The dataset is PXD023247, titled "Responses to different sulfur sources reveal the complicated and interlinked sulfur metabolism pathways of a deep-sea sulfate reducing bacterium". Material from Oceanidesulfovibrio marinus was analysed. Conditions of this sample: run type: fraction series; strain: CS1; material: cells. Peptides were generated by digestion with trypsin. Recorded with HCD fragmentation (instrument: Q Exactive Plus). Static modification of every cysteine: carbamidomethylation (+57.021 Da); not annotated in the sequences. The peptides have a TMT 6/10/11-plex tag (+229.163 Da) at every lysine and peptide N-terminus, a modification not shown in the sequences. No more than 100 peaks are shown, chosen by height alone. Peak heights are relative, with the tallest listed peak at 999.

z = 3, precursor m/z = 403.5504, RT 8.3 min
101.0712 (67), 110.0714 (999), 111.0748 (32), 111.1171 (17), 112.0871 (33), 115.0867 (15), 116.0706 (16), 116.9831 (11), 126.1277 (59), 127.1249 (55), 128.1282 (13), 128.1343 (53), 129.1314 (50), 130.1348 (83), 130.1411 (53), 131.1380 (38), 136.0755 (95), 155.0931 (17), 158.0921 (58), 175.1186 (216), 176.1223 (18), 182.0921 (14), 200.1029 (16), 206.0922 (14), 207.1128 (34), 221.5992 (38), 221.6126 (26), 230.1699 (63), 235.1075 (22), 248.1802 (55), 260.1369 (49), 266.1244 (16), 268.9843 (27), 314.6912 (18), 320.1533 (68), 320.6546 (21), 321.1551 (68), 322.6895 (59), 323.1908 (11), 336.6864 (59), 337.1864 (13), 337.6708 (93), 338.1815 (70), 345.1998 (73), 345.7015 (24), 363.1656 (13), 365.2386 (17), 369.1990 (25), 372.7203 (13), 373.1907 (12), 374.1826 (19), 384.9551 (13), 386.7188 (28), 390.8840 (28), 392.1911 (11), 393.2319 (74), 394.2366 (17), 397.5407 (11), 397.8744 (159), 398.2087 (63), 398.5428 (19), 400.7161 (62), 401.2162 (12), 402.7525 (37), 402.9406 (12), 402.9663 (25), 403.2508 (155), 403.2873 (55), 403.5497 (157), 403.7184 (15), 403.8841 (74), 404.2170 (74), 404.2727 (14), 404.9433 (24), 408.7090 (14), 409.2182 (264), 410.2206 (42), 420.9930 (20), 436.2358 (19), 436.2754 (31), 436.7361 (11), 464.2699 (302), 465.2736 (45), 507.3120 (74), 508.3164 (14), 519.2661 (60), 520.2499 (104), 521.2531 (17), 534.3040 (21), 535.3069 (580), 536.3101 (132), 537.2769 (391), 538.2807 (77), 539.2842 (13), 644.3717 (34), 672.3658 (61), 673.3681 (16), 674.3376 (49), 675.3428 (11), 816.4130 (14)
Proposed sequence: YAAHQAYR (high, 99%)
Modifications: only the fixed ones
Theoretical neutral mass: 1207.6301 Da
Precursor error: -0.6 ppm
Intensity explained: 84%
Cleavages seen: 7 of 7
Neutral mass: 1207.629 Da
Residues the ladder does not order: none
Fragment assignments:
  175.1186 y1 +R
  338.1815 y2 +Y
  409.2182 y3 +A
  537.2769 y4 +Q
  674.3376 y5 +H
  337.6708 y5^2
  373.1907 y6^2 +A
  816.4130 y7 +A
  408.7090 y7^2
  393.2319 b1 +Y
  464.2699 b2 +A
  535.3069 b3 +A
  672.3658 b4 +H
  336.6864 b4^2
  400.7161 b5^2 +Q
  436.2358 b6^2 +A
  158.0921 y1-NH3
  321.1551 y2-NH3
  392.1911 y3-NH3
  519.2661 y4-H2O
  520.2499 y4-NH3
  365.2386 a1
  436.2754 a2
  507.3120 a3
  644.3717 a4
  397.8744 p-NH3^3
  403.5497 p^3
  200.1029 int(QA)
  207.1128 int(AY-CO)
  235.1075 int(AY)
  266.1244 int(HQ)
  363.1656 int(QAY)
  101.0712 Q immonium
  110.0714 H immonium
  112.0871 R-NH3 immonium
  136.0755 Y immonium
  230.1699 intact tag
  126.1277 reporter ion
  127.1249 reporter ion
  128.1282 reporter ion
  128.1343 reporter ion
  129.1314 reporter ion
  130.1348 reporter ion
  130.1411 reporter ion
  131.1380 reporter ion
  111.0748 H immonium iso1
  176.1223 y1 iso1
  337.1864 b4^2 iso1
  394.2366 b1 iso1
  398.2087 p-NH3^3 iso1
  398.5428 p-NH3^3 iso2
  401.2162 b5^2 iso1
  403.8841 p^3 iso1
  404.2170 p^3 iso2
  410.2206 y3 iso1
  436.7361 b6^2 iso1
  465.2736 b2 iso1
  508.3164 a3 iso1
  521.2531 y4-NH3 iso1
  536.3101 b3 iso1
  538.2807 y4 iso1
  539.2842 y4 iso2
  673.3681 b4 iso1
  675.3428 y5 iso1